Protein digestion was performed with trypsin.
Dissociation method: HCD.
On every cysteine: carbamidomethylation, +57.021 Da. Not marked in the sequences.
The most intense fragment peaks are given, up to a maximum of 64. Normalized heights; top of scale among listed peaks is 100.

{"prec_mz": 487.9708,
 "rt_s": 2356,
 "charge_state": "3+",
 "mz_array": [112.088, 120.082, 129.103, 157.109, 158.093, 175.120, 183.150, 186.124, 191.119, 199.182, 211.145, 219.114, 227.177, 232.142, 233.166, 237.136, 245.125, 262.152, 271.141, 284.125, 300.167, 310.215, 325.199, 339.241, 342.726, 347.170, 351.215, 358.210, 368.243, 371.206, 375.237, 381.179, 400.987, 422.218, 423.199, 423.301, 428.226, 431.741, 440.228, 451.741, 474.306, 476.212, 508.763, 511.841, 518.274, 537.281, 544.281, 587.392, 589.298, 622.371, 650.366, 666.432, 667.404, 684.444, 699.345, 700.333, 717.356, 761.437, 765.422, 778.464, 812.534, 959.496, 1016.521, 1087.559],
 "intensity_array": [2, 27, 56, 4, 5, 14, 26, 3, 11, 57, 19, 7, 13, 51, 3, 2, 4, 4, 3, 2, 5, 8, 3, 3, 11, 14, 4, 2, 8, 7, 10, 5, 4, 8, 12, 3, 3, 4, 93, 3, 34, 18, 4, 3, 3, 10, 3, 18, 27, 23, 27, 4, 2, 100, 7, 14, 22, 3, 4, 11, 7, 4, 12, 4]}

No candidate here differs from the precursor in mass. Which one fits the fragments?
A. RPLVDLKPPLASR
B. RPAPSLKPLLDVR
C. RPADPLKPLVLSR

RPADPLKPLVLSR, option C.

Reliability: 99%
Assignments: {"R-NH3 immonium": 112.09, "y1-H2O": 157.11, "y1-NH3": 158.09, "y1": 175.12, "int PL-CO": 183.15, "int PL": 211.15, "b2-NH3": 237.14, "y2-NH3": 245.13, "y2": 262.15, "int PAD": 284.13, "int PLV": 310.22, "b3": 325.20, "int PLK": 339.24, "y6^2": 342.73, "y3-NH3": 358.21, "y3": 375.24, "int PADP": 381.18, "b4-H2O": 422.22, "b4-NH3": 423.20, "int PLVL": 423.30, "b4": 440.23, "y4": 474.31, "y9^2": 511.84, "b5": 537.28, "y5": 587.39, "a6": 622.37, "b6": 650.37, "y6-H2O": 666.43, "y6": 684.44, "b7-NH3": 761.44, "b7": 778.46, "y7": 812.53}